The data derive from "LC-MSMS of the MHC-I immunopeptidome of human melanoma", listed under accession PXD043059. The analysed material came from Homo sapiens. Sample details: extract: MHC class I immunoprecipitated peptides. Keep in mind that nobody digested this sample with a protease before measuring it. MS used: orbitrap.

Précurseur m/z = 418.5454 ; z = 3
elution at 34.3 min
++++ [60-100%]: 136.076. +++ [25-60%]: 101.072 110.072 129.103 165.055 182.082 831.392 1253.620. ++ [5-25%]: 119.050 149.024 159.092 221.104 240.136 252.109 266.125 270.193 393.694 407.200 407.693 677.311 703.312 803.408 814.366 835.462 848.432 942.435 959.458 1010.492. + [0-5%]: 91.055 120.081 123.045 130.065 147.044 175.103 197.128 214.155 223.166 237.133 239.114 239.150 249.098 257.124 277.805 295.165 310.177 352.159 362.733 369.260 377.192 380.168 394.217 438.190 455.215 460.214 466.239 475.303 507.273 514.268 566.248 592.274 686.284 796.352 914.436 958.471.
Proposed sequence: KQHWNHQLY - 99%
Modifications: none
Formula: C58H80N18O14
Intensity explained: 60%
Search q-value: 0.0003
Organism: Homo sapiens
Marked peaks: [(101.072, "immonium Q"), (110.072, "immonium H"), (136.076, "immonium Y"), (159.092, "immonium W"), (182.082, "y1"), (239.150, "b2-18"), (240.136, "b2-17"), (252.109, "internal-NH"), (266.125, "internal-QH"), (295.165, "y2"), (377.192, "b3-17"), (380.168, "internal-NHQ"), (394.217, "b3"), (407.200, "b6-18^2"), (407.693, "b6-17^2"), (438.190, "internal-HWN"), (566.248, "internal-QHWN"), (677.311, "b5-17"), (803.408, "a6"), (814.366, "b6-17"), (831.392, "b6"), (942.435, "b7-17"), (959.458, "b7"), (1253.620, "parent")]